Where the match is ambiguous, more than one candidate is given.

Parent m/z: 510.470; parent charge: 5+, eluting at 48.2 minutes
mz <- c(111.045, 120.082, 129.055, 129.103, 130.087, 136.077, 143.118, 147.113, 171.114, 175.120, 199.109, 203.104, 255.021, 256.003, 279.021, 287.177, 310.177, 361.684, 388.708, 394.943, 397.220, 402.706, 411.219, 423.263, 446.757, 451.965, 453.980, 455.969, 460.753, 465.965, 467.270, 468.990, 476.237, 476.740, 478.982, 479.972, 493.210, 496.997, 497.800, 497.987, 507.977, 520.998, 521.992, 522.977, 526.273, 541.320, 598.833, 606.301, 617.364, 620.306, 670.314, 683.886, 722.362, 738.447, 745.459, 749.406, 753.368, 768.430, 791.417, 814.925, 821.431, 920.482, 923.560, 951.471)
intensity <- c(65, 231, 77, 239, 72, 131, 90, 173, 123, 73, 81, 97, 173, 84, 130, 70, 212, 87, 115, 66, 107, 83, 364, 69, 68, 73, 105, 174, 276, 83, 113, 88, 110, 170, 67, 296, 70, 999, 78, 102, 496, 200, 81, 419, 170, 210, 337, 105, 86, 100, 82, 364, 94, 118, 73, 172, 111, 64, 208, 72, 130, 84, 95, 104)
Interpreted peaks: y1-H2O = 129.10, y1-NH3 = 130.09, imm. Y = 136.08, y1 = 147.11, y2 = 310.18, b7^2 = 361.68, b8-NH3^2 = 402.71, b8^2 = 411.22, y3 = 423.26, b9^2 = 460.75, y9^2 = 497.80, b10^2 = 526.27, y10^2 = 541.32, y11^2 = 598.83, b12^2 = 620.31, y13^2 = 683.89, b7 = 722.36, y6 = 738.45, y14^2 = 749.41, y15^2 = 814.93, b8 = 821.43, y8 = 923.56
Match: GHKAEAQVVMMGLDSAGKTTLLYK 90%
Modified residues: none
Calculated monoisotopic mass: 2547.3189 Da
Explained intensity: 37%
From protein: ADP-ribosylation factor-like protein 11 (ARL11, Q969Q4)
Protein positions: 8-31
Residues the ladder does not order: G1-Q7, G17-K18, T19-L21

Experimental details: Organism of origin: Homo sapiens. Digested with trypsin. The experiment used HCD for fragmentation.